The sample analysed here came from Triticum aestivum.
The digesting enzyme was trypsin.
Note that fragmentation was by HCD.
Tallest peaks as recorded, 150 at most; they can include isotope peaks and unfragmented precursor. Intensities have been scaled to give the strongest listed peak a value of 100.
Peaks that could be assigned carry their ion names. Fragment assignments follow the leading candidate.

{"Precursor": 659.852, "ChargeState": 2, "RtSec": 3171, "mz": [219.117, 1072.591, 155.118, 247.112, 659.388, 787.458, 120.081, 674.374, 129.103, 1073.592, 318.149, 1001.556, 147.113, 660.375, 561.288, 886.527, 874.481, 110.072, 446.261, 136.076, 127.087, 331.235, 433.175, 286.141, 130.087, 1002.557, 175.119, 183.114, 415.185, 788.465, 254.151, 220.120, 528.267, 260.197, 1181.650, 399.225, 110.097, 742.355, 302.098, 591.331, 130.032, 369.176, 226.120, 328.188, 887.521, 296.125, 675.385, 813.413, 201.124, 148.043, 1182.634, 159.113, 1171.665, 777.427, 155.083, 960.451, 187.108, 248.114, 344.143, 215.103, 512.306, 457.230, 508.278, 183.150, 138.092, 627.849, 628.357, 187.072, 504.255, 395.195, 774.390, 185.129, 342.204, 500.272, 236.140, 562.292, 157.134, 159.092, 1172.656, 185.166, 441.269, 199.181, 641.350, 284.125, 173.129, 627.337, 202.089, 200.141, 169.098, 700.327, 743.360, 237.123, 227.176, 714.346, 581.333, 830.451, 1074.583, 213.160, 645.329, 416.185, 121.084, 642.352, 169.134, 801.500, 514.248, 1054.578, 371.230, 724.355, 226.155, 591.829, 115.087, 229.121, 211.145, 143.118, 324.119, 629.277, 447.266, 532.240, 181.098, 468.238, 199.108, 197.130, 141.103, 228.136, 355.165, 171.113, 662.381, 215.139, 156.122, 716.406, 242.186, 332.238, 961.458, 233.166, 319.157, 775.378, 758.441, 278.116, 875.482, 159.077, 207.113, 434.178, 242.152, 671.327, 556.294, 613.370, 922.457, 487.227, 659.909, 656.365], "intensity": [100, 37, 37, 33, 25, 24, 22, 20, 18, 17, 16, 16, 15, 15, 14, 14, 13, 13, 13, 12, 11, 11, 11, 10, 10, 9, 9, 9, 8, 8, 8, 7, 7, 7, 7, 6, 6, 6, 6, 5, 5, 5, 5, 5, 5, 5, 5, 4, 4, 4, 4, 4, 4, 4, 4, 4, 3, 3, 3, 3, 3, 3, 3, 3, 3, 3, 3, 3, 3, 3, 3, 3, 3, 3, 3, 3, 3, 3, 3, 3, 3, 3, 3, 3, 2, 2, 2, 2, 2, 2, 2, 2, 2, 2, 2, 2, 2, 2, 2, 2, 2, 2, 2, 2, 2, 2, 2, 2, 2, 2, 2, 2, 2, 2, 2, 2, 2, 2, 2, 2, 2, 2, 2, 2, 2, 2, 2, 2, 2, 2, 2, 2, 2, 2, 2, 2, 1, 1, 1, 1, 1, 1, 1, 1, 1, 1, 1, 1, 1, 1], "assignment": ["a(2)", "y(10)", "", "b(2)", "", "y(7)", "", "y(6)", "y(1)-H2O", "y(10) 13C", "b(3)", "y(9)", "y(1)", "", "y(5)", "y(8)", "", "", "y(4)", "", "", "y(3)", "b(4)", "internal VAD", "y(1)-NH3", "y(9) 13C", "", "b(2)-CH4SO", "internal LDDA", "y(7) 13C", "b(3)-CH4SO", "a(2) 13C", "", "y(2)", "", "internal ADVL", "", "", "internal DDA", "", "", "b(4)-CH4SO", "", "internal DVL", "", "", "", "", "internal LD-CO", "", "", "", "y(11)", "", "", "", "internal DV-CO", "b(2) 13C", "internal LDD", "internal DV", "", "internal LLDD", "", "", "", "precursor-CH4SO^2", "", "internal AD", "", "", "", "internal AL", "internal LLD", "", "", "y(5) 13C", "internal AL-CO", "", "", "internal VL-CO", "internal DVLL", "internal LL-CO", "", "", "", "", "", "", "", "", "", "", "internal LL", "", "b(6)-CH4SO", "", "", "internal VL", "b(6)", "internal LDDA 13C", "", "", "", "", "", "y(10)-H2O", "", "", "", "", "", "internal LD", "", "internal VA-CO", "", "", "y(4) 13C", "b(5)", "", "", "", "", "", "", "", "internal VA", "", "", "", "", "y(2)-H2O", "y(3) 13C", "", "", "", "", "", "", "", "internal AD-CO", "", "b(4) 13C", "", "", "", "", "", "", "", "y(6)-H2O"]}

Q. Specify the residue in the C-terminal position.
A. K, lysine.

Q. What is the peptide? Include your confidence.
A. M[+15.9949]VADVLLDDALK (99%)

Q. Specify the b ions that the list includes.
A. b2, b3, b4, b5 and b6.